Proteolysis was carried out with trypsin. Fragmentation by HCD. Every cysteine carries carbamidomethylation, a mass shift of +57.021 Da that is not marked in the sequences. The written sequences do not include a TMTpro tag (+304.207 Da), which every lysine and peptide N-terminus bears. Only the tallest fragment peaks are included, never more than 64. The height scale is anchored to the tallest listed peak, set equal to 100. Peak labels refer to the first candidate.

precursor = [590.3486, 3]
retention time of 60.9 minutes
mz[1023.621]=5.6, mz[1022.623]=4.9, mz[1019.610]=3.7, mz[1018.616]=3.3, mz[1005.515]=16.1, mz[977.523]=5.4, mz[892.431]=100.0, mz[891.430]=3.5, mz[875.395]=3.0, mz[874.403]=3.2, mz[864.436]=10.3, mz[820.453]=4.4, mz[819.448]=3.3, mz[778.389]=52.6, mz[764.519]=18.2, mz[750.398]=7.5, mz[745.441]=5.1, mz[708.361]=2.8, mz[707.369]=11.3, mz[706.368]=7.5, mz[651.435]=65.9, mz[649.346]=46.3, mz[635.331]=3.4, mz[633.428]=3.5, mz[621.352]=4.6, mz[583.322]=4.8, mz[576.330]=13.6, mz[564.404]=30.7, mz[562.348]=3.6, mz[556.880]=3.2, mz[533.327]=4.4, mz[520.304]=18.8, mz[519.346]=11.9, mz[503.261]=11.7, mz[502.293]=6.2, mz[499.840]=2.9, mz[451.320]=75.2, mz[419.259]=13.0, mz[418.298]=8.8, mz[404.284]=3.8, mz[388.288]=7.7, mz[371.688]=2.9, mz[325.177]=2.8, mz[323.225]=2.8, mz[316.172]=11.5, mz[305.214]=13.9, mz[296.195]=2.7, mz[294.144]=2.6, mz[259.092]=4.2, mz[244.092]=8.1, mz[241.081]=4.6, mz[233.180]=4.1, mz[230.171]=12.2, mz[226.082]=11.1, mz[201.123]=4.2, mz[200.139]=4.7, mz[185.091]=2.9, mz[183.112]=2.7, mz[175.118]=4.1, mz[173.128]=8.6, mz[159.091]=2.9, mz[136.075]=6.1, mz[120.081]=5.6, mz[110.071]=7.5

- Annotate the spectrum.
  451.320 = y1 +K | 564.404 = y2 +L | 651.435 = y3 +S | 764.519 = y4 +L | 419.259 = b1 +N | 520.304 = b2 +T | 649.346 = b3 +E | 778.389 = b4 +E | 892.431 = b5 +N | 1005.515 = b6 +L | 633.428 = y3-H2O | 502.293 = b2-H2O | 621.352 = a3 | 750.398 = a4 | 864.436 = a5 | 977.523 = a6 | 173.128 = internal-LS-CO | 183.112 = internal-LS-H2O | 201.123 = internal-LS | 226.082 = internal-EN-H2O | 241.081 = internal-EE-H2O | 244.092 = internal-EN | 259.092 = internal-EE | 305.214 = whole tag

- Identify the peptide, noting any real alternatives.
  NTEENLLSLK (0.99)

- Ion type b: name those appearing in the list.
  b1, b2, b3, b4, b5 and b6.

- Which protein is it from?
  Breast cancer type 1 susceptibility protein (BRCA1, P38398), residues 1255 to 1264.

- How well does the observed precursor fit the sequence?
  By calculation the m/z is 590.3482, which means an error of +0.7 ppm.